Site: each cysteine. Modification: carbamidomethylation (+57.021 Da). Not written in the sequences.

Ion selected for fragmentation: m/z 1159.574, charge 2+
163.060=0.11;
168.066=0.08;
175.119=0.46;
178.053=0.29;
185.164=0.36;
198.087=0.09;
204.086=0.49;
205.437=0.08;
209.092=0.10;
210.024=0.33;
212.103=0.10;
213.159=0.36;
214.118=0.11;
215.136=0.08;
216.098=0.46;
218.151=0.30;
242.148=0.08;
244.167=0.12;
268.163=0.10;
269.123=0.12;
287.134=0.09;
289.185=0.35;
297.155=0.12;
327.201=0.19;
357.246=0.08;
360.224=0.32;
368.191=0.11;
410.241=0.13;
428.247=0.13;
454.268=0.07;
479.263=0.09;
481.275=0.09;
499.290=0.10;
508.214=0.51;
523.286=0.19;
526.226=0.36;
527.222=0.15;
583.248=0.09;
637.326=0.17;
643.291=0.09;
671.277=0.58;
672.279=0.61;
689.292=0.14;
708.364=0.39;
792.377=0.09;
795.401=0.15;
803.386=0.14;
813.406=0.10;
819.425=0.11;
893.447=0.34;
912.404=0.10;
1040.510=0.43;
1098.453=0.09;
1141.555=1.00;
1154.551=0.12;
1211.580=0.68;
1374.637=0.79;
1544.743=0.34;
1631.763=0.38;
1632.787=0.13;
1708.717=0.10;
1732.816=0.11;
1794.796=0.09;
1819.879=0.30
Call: IVNTASTSGIYGNFGQANYAAAK
Assignment confidence: 99%
Formula: C102H156N28O34; Explained intensity: 50%; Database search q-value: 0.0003; Order not fixed by the main ion series: I1-V2, G9-I10, G15-Q16, A22-K23
Peak identities: {"a2": 185.16, "NT-H2O internal": 198.09, "b2": 213.16, "VN internal": 214.12, "NT internal": 216.10, "y2": 218.15, "NTA-H2O internal": 269.12, "NTA internal": 287.13, "y3": 289.19, "b3": 327.20, "y4": 360.22, "b4-H2O": 410.24, "b4": 428.25, "b5-H2O": 481.28, "b5": 499.29, "y5": 523.29, "y6": 637.33, "y7": 708.36, "b9-H2O": 813.41, "y9": 893.45, "y10": 1040.51, "y11": 1154.55, "y12": 1211.58, "y13": 1374.64, "y15": 1544.74, "y16": 1631.76, "y17": 1732.82, "y18": 1819.88}

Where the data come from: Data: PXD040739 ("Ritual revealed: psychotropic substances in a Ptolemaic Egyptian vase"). Enzyme: trypsin. Acquisition: HCD on Q Exactive Plus.